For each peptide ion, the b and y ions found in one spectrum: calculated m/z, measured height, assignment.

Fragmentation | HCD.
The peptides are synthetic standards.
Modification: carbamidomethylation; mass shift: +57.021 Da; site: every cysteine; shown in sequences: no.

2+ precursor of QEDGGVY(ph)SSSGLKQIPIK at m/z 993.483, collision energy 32
{147.113, 15} [y1]; {258.108, 5} [b2]; {260.197, 4} [y2]; {357.250, 100} [y3]; {470.334, 15} [y4]; {487.178, 3} [b5]
{586.247, 4} [b6]; {598.392, 11} [y5]; {700.863, 11} [y12++]; {726.487, 10} [y6]; {750.397, 5} [y13++]; {778.908, 7} [y14++]
{807.419, 24} [y15++]; {839.571, 5} [y7]; {864.932, 12} [y16++]; {896.593, 8} [y8]; {920.430, 4} [b17++]; {983.625, 13} [y9]
{1070.657, 14} [y10]; {1157.689, 24} [y11]; {1400.719, 17} [y12]; {1556.808, 3} [y14]

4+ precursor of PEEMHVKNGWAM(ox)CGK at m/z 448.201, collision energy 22
{291.622, 29} [y5++]; {312.626, 14} [b5++]; {364.165, 29} [y3]; {403.522, 100} [b10+++]; {427.201, 57} [b11+++]; {478.886, 14} [y12+++]
{511.200, 71} [y4]; {534.242, 14} [y9++]; {564.915, 43} [y14+++]; {582.237, 100} [y5]; {583.776, 29} [y10++]; {604.779, 14} [b10++]

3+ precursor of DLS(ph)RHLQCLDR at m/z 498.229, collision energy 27
{175.119, 46} [y1]; {290.146, 9} [y2]; {345.142, 4} [b5++]; {346.163, 8} [y5++]; {402.705, 22} [y6++]; {403.230, 26} [y3]
{471.235, 8} [y7++]; {549.285, 8} [y8++]; {563.261, 100} [y4]; {602.271, 6} [b9++]; {632.784, 6} [y9++]; {659.784, 4} [b10++]
{689.277, 10} [b5]; {691.319, 65} [y5]; {804.403, 15} [y6]

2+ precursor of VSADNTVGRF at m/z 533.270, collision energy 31
{166.086, 4} [y1]; {187.108, 34} [b2]; {379.209, 36} [y3]; {478.277, 43} [y4]; {579.325, 33} [y5]; {693.368, 54} [y6]
{808.395, 64} [y7]; {879.432, 95} [y8]; {966.464, 100} [y9]

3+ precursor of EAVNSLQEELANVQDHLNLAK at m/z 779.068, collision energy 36
{147.113, 30} [y1]; {201.087, 100} [b2]; {218.150, 28} [y2]; {300.155, 12} [b3]; {331.234, 14} [y3]; {445.277, 29} [y4]
{501.230, 7} [b5]; {519.291, 4} [y9++]; {558.361, 18} [y5]; {576.312, 6} [y10++]; {611.831, 8} [y11++]; {695.420, 40} [y6]
{797.415, 8} [y14++]; {810.447, 26} [y7]; {938.505, 34} [y8]; {1037.574, 23} [y9]; {1151.617, 36} [y10]; {1222.654, 47} [y11]
{1335.738, 14} [y12]; {1464.781, 11} [y13]; {1593.823, 5} [y14]